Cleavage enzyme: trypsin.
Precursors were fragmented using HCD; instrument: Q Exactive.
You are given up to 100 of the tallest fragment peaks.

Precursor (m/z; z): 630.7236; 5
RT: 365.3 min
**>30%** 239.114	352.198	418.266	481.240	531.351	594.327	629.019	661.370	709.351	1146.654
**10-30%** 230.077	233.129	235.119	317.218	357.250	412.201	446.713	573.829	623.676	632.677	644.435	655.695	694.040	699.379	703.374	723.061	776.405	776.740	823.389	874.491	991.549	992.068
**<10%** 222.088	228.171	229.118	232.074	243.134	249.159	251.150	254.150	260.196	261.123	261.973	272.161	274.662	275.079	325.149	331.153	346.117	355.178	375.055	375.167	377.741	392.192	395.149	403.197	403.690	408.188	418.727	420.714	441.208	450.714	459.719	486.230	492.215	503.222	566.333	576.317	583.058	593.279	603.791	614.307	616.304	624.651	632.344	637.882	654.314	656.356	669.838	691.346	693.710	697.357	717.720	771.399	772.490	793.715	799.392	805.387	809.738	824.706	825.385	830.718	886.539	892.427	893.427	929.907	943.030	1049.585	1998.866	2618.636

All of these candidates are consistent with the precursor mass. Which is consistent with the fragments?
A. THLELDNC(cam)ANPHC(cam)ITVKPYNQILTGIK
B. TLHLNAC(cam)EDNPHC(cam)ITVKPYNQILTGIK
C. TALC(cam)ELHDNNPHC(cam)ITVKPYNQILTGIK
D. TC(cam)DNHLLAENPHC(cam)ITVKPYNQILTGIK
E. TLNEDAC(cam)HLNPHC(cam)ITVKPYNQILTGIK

The answer is THLELDNC(cam)ANPHC(cam)ITVKPYNQILTGIK, option A. Matched ions (b and y): 28 for A, 18 for B, 18 for C, 17 for D and 17 for E.

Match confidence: 0.99
Peak identities: 228.171 -> int(VK), 229.118 -> int(LD), 230.077 -> int(DN), 232.074 -> int(C(cam)A), 233.129 -> int(PY-CO), 235.119 -> int(PH), 239.114 -> b2, 243.134 -> int(LE), 251.150 -> int(HL), 254.150 -> int(LTG-H2O), 260.196 -> y2, 261.123 -> int(PY), 272.161 -> int(LTG), 275.079 -> int(NC(cam)), 317.218 -> y3, 346.117 -> int(NC(cam)A), 352.198 -> b3, 355.178 -> b6++, 375.167 -> int(C(cam)IT), 377.741 -> y7-H2O++, 395.149 -> int(PHC(cam)), 403.197 -> b7-H2O++, 403.690 -> b7-NH3++, 412.201 -> b7++, 418.266 -> y4, 481.240 -> b4, 492.215 -> b8++, 503.222 -> int(PYNQ), 531.351 -> y5, 566.333 -> a5, 573.829 -> y10++, 576.317 -> b5-H2O, 594.327 -> b5, 616.304 -> int(PYNQI), 629.019 -> y16+++, 637.882 -> y11++, 644.435 -> y6, 661.370 -> y17+++, 691.346 -> b6-H2O, 699.379 -> y18+++, 709.351 -> b6, 723.061 -> y19+++, 772.490 -> y7, 776.405 -> y20+++, 776.740 -> y20+++ 13C, 805.387 -> b7-H2O, 823.389 -> b7, 874.491 -> y15++, 886.539 -> y8, 929.907 -> b16-NH3++, 943.030 -> y16++, 991.549 -> y17++, 1049.585 -> y9, 1146.654 -> y10